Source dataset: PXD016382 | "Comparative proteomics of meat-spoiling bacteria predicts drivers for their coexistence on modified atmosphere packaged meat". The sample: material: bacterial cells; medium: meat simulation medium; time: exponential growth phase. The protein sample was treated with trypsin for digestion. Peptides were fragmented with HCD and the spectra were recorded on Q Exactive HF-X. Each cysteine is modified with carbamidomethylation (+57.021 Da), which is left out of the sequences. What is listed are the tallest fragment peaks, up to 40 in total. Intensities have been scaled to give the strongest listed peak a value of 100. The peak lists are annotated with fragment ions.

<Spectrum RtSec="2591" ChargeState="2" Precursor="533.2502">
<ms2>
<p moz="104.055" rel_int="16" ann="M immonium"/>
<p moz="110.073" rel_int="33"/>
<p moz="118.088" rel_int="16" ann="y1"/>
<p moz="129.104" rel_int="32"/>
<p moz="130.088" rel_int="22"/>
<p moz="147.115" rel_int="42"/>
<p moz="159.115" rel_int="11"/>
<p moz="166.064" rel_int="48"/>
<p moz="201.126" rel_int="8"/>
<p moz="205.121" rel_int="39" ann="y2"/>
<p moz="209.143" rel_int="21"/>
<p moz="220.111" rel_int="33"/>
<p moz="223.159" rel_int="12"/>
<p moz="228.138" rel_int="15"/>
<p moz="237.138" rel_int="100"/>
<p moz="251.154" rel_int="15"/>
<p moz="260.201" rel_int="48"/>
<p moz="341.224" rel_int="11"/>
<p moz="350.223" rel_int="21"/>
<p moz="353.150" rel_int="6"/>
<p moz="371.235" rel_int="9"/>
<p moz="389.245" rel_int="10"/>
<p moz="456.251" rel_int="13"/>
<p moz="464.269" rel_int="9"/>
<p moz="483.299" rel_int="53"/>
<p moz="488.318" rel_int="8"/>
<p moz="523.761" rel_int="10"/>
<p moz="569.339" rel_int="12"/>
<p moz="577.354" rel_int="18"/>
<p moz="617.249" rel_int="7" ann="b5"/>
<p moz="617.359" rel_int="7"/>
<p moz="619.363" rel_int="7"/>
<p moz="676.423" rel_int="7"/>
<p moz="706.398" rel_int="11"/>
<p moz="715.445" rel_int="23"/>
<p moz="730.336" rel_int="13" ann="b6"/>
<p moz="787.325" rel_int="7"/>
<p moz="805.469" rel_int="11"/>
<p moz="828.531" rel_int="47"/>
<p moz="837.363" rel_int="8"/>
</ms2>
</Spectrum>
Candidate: DKEDEIMSV (90%)
Chemical formula: C43H72N10O19S
Calculated mass: 1064.4696 Da
Error: +15.2 ppm
Matched intensity: 11%
Protein: Ribosome-recycling factor (frr, A0A1D2L3J1)
Position in protein: 177-185
Organism: Brochothrix thermosphacta
Neutral mass: 1064.486 Da